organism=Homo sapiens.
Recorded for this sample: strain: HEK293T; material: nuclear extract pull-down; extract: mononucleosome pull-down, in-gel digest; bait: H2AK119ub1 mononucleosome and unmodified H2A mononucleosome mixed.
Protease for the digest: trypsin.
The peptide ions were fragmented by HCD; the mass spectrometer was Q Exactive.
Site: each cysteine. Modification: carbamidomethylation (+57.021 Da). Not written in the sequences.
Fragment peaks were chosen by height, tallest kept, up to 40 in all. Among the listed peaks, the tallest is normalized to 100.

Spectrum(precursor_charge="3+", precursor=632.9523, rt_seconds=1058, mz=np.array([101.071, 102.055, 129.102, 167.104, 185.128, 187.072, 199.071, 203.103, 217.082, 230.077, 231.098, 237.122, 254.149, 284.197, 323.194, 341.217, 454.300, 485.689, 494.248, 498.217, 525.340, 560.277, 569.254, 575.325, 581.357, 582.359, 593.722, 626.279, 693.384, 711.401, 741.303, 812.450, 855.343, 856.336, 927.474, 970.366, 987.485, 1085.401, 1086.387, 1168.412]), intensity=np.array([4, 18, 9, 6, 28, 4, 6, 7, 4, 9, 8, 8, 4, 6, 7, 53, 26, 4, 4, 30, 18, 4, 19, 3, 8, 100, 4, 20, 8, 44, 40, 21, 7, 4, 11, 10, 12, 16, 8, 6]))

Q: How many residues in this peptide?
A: Residues: 18.

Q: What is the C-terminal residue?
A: Arginine, written R.

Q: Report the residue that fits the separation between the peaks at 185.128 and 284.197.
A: The residue matching the gap of 99.069 is valine (V), residue mass 99.068.

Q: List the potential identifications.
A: SR[Label:13C(6)15N(4)]EDAGDNDDTEGAIGVR[Label:13C(6)15N(4)]
Posterior probability: 0.99

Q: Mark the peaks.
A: 102.055 imm. E, 185.128 y1, 187.072 DA internal, 199.071 DT-H2O internal, 203.103 TE-CO internal, 217.082 DT internal, 230.077 DN internal, 231.098 TE internal, 237.122 b2-NH3, 254.149 b2, 284.197 y2, 341.217 y3, 454.300 y4, 485.689 b9²⁺, 498.217 b4, 525.340 y5, 569.254 b5, 582.359 y6, 593.722 b11²⁺, 626.279 b6, 693.384 y7-H2O, 711.401 y7, 741.303 b7, 812.450 y8, 855.343 b8, 927.474 y9, 970.366 b9, 1085.401 b10

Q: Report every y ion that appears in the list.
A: y1, y2, y3, y4, y5, y6, y7, y8 and y9.